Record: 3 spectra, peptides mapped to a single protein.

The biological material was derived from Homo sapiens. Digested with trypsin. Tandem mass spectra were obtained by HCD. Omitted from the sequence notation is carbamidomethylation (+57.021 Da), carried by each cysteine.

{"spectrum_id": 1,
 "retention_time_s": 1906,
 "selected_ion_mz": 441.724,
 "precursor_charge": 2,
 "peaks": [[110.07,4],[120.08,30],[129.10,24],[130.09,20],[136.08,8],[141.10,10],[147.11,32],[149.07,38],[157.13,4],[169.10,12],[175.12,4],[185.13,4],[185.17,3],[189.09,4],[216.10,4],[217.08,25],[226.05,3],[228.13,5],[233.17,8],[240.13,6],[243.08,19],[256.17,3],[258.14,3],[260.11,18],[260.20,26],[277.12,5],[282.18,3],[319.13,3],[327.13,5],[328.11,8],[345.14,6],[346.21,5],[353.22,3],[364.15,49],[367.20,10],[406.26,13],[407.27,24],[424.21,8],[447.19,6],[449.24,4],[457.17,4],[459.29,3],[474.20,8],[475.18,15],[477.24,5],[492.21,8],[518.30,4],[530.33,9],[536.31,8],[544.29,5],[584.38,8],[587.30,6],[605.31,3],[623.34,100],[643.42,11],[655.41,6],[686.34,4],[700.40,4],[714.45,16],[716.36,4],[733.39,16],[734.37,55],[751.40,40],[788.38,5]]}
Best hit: MQSEFIK (almost certain, 99%)
Explained peaks: y1 147.11; y2 260.20; y3 407.27; y4 536.31; y5 623.34; y6 751.40; b2 260.11; y1-H2O 129.10; y1-NH3 130.09; y4-H2O 518.30; y6-H2O 733.39; y6-NH3 734.37; y6-H2O^2+ 367.20; b2-NH3 243.08; int. SE-CO 189.09; int. QS 216.10; int. SE 217.08; int. EF 277.12; int. QSE-H2O 327.13; int. QSE 345.14; int. SEF 364.15; int. SEFI 477.24; int. QSEF 492.21; immonium F 120.08

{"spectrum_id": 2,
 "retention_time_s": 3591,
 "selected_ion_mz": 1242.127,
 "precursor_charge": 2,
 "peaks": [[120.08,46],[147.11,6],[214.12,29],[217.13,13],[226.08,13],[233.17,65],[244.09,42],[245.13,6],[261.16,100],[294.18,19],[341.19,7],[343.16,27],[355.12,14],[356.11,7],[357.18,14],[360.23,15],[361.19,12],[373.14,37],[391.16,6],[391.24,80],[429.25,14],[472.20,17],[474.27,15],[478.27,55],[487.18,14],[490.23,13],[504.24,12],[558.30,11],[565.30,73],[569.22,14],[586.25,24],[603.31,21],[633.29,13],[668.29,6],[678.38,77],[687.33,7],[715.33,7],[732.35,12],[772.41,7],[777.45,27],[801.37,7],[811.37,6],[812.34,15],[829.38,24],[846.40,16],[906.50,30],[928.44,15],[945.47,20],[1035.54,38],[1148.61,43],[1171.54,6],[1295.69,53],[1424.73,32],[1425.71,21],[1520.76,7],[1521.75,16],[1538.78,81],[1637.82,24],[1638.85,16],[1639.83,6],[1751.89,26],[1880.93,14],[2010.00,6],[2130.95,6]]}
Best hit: LFVNEENVNEFLEEVLSSPFK (almost certain, 99%)
Explained peaks: y1 147.11; y2 294.18; y3 391.24; y4 478.27; y5 565.30; y6 678.38; y7 777.45; y8 906.50; y9 1035.54; y10 1148.61; y11 1295.69; y12 1424.73; y13 1538.78; y15 1751.89; y16 1880.93; b2 261.16; b3 360.23; b4 474.27; b5 603.31; b6 732.35; b7 846.40; b8 945.47; y13-H2O 1520.76; y13-NH3 1521.75; b6-NH3 715.33; b7-NH3 829.38; b8-NH3 928.44; b10-NH3 1171.54; a2 233.17; int. VN 214.12; int. PF-CO 217.13; int. NE-H2O 226.08; int. NE 244.09; int. PF 245.13; int. VNE 343.16; int. NEE-H2O 355.12; int. FVN 361.19; int. NEE 373.14; int. NEF 391.16; int. VNEE 472.20; int. NEEN 487.18; int. FVNE 490.23; int. NEFL 504.24; immonium F 120.08

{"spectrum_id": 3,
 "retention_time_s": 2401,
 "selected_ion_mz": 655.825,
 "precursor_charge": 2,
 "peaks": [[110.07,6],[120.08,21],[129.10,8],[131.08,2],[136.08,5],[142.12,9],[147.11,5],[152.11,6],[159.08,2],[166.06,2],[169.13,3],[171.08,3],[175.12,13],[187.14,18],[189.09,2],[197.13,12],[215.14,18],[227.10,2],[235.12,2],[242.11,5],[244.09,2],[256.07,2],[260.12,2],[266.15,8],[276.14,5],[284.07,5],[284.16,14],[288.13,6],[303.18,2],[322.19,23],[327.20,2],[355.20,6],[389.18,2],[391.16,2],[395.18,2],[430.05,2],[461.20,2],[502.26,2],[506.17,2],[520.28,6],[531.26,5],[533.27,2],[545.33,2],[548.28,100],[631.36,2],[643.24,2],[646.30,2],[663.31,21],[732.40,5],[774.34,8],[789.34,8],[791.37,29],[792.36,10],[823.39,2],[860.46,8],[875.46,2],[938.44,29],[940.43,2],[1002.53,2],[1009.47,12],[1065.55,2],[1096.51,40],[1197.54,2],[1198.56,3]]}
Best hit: LTSAFQDPEFR (almost certain, 99%)
Explained peaks: y1 175.12; y2 322.19; y4 548.28; y5 663.31; y6 791.37; y7 938.44; y8 1009.47; y9 1096.51; b2 215.14; b5 520.28; y4-NH3 531.26; y6-NH3 774.34; b2-H2O 197.13; b3-H2O 284.16; b4-H2O 355.20; b5-H2O 502.26; a2 187.14; int. SA-CO 131.08; int. SA 159.08; int. TS-H2O 171.08; int. TS 189.09; int. PE 227.10; int. TSA-H2O 242.11; int. QD 244.09; int. TSA 260.12; int. FQ 276.14; int. FQD 391.16; immonium F 120.08

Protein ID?
Protein kintoun (DNAAF2, Q9NVR5).

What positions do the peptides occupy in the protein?
LTSAFQDPEFR (23-33), LFVNEENVNEFLEEVLSSPFK (624-644), MQSEFIK (750-756).

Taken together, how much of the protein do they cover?
Covered residues: 39/837 (5%).